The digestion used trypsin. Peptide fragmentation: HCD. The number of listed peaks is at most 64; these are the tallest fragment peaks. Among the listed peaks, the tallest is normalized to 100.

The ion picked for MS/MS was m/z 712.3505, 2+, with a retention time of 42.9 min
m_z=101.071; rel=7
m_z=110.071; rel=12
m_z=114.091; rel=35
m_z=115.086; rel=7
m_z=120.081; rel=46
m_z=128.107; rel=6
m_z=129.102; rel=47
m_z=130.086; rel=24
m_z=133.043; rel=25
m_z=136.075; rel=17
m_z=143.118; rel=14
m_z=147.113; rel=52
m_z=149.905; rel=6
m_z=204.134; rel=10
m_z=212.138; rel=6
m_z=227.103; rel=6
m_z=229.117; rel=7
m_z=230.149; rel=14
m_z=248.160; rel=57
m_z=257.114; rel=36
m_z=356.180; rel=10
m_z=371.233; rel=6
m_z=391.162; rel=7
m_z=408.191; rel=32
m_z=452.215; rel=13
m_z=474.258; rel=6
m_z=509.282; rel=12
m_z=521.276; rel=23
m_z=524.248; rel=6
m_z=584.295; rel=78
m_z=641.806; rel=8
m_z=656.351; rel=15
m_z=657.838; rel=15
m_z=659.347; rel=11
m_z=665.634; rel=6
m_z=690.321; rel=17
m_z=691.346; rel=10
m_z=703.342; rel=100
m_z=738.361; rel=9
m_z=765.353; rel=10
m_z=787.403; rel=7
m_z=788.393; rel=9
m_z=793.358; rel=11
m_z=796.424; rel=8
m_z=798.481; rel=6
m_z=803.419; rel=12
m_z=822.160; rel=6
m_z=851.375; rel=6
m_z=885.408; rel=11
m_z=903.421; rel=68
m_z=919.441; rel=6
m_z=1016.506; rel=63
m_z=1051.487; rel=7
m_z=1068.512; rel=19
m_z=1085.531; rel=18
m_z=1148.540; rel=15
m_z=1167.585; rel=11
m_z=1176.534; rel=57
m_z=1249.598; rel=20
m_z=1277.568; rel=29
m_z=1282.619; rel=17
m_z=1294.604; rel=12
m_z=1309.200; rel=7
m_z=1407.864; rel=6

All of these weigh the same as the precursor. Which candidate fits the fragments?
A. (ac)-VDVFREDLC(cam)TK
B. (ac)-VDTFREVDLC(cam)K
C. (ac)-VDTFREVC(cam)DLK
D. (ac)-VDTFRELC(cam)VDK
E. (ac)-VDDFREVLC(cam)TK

Choose A, (ac)-VDVFREDLC(cam)TK. Match counts for b and y ions: 18 for A, 7 for B, 7 for C, 7 for D and 14 for E.

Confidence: 99%
Ion assignments: 114.091 = a1 | 120.081 = Imm-F | 129.102 = y1-H2O | 130.086 = y1-NH3 | 133.043 = Imm-C(cam) | 147.113 = y1 | 229.117 = a2 | 230.149 = y2-H2O | 248.160 = y2 | 257.114 = b2 | 356.180 = b3 | 391.162 = y3-NH3 | 408.191 = y3 | 452.215 = b7 2+ | 521.276 = y4 | 584.295 = y9 2+ | 641.806 = y10 2+ | 659.347 = b5 | 703.342 = precursor-H2O 2+ | 765.353 = y6 | 788.393 = b6 | 885.408 = b7-H2O | 903.421 = b7 | 1016.506 = b8 | 1051.487 = y8-NH3 | 1068.512 = y8 | 1148.540 = a9 | 1167.585 = y9 | 1176.534 = b9 | 1282.619 = y10